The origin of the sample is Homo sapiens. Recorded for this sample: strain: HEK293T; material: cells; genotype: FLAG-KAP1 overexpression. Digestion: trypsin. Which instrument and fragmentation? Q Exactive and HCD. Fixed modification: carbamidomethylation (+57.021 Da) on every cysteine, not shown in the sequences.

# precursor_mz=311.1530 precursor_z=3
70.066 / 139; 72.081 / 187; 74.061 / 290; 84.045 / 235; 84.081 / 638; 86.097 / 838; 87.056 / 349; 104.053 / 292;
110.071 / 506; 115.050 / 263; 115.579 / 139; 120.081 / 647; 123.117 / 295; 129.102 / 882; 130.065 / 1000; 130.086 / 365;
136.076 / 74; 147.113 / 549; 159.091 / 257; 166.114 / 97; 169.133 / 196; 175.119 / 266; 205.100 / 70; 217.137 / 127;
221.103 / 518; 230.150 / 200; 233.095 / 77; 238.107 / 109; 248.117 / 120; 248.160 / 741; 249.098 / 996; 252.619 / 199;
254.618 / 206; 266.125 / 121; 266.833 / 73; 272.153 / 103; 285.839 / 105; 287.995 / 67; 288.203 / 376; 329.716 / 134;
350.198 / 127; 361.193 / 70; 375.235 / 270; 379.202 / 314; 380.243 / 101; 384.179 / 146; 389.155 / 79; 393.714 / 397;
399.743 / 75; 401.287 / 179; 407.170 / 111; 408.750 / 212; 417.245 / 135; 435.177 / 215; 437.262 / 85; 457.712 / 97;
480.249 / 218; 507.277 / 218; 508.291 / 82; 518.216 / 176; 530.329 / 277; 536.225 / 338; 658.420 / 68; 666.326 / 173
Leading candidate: QHWTMTK (prob. 99%)
Elemental formula: C41H62N12O11S | Share of listed intensity explained: 45% | Bonds covered: 5 of 6 | Organism: Homo sapiens | Neutral mass: 930.437 Da
Assignments: 74.06 = y1^2+, 84.05 = imm Q-NH3, 84.08 = imm K-NH3, 104.05 = imm M, 110.07 = imm H, 115.58 = y2-H2O^2+, 129.10 = y1-H2O, 130.09 = y1-NH3, 147.11 = y1, 159.09 = imm W, 230.15 = y2-H2O, 248.12 = b2-H2O, 248.16 = y2, 249.10 = b2-NH3, 266.13 = b2, 361.19 = y3-H2O, 379.20 = y3, 435.18 = b3-NH3, 480.25 = y4, 536.23 = b4-NH3, 666.33 = y5